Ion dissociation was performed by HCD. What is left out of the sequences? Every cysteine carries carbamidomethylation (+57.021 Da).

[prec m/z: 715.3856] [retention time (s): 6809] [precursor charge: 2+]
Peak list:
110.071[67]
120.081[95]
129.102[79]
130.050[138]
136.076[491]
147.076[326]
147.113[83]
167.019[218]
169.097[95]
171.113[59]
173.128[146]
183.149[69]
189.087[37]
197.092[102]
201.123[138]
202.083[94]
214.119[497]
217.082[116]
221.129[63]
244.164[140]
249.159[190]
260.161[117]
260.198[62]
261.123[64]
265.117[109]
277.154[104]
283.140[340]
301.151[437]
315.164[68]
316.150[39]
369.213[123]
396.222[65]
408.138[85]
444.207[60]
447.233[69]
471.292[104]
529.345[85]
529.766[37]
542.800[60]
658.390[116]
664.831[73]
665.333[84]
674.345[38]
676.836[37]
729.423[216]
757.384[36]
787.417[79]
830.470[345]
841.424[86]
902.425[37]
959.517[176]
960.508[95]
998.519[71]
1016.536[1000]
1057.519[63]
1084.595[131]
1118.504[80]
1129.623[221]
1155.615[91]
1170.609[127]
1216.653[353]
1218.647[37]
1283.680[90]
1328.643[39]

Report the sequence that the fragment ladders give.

The neutral mass calculated from the precursor m/z 715.3856 and charge 2+ is 1428.757 Da.

The y ladder begins at 19.018 (water plus a proton) and is read from the C-terminus:
y1 147.076: +128.058 = Q
y2 260.161: +113.085 = L/I
y4 529.345: +269.184 = a gap that could be L/I + R
y5 658.390: +129.045 = E
y6 729.423: +71.033 = A
y7 830.470: +101.047 = T
y8 959.517: +129.047 = E
y9 1016.536: +57.019 = G
y10 1129.623: +113.087 = L/I
y11 1216.653: +87.030 = S
Difference between MH+ and the last y ion: 213.11 = a gap that could be G + R, or N + V

b ions: N-terminus first, starting mass one proton (1.007):
b2 214.119: +213.112 = a gap that could be G + R, or N + V
b3 301.151: +87.032 = S
b? 1057.519: +756.368 = a gap (residues unknown)
b? 1170.609: +113.090 = L/I
Remaining mass between the last b ion and MH+ - H2O: 241.14 = a gap that could be L/I + Q

From b 1057.519, y 529.345 and the neutral mass: 156.09 = R

The steps fix (213.112 Da)SLGETAERLLQ, where a mass stands for residues that they leave open. Mass does not tell L from I, so L stands for either.

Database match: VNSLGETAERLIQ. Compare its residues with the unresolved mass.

VN accounts for the 213.112 gap (calc. 213.111).
Its calculated mass is 1428.757 Da, and the precursor gives 1428.757.

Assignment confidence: secure
What each peak is: 1016.536 = y9, 214.119 = b2, 301.151 = b3, 1216.653 = y11, 830.470 = y7, 283.140 = b3-H2O, 147.076 = y1, 1129.623 = y10, 729.423 = y6, 959.517 = y8, 173.128 = int SL-CO, 130.050 = y1-NH3, 201.123 = int SL, 1170.609 = b11, 260.161 = y2, 658.390 = y5, 197.092 = b2-NH3, 202.083 = int NS, 529.345 = y4, 998.519 = y9-H2O, 315.164 = int NSL, 396.222 = b4-H2O, 1057.519 = b10, 171.113 = int LG